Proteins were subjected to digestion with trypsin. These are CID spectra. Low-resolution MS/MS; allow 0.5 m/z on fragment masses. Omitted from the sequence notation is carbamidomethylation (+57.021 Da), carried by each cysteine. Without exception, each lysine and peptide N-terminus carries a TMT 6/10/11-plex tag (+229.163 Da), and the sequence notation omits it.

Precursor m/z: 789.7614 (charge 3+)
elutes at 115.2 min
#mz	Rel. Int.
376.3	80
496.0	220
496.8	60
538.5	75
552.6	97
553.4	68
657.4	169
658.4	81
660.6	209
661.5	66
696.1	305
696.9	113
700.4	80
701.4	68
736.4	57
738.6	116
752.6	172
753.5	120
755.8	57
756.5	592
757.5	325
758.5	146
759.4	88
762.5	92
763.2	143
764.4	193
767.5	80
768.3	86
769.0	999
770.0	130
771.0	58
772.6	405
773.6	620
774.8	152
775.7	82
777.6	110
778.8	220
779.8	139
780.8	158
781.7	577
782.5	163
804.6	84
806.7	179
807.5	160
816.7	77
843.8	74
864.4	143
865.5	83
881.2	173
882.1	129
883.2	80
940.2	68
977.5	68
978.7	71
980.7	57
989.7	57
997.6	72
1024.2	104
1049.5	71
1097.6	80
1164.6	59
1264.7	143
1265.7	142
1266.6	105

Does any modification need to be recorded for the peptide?
Yes (oxidation on M17).

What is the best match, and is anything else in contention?
TVQVVPHITDAIQEWVM(ox)R
Assignment confidence: 0.98

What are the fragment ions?
b7++ = 496.0 | b8++ = 552.6 | b4+ = 657.4 | b4+ 13C = 658.4 | b10++ = 660.6 | b11++ = 696.1 | y5+ = 736.4 | b5-H2O+ = 738.6 | b12++ = 752.6 | b5+ = 756.5 | b5+ 13C = 757.5 | y13++ = 806.7 | b13++ = 816.7 | y6+ = 864.4 | y6+ 13C = 865.5 | b14++ = 881.2 | y7+ = 977.5 | y10+ = 1264.7 | y10+ 13C = 1265.7

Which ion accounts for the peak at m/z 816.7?
The annotation at m/z 816.7 is b13++, which stands for the first 13 residues (TVQVVPHITDAIQ), charge 2+.